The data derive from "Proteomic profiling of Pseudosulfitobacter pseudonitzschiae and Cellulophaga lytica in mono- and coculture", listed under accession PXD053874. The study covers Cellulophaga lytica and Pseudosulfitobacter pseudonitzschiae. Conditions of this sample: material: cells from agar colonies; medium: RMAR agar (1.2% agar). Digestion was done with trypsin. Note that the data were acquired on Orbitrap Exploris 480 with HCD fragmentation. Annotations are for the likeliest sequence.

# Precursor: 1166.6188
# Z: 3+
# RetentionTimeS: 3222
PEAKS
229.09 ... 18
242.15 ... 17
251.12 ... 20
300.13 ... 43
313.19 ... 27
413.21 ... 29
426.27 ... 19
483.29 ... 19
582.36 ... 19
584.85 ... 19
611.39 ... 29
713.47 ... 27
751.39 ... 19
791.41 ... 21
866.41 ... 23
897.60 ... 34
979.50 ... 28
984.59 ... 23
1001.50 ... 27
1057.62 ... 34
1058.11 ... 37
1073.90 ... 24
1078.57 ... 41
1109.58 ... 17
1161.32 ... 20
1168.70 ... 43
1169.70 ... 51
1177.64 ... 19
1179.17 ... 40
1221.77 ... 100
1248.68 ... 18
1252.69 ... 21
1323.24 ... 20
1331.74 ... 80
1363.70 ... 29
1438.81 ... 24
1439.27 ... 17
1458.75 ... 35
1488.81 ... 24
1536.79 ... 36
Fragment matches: {"y7": 751.39, "y8": 866.41, "y9": 979.50, "y10": 1078.57, "y11": 1177.64, "y12": 1248.68, "y13": 1363.70, "y29^2+": 1458.75, "y31^2+": 1536.79, "b3": 242.15, "b4": 313.19, "b5": 426.27, "b6": 483.29, "b7": 582.36, "b17^2+": 791.41}
Ranking:
1. VAAALGVTGDAVERAEALVNAGVDAVVIDTAHGHTK 90%
Modified residues: none
Error: +2.0 ppm
Share of listed intensity explained: 31%
Protein match: Inosine-5'-monophosphate dehydrogenase (guaB, F0RFY9)
Protein positions: 223-258
Protein's organism: Cellulophaga lytica
Order not shown by the fragments: V1-A3, T8-A17, L18-V23, T30-K36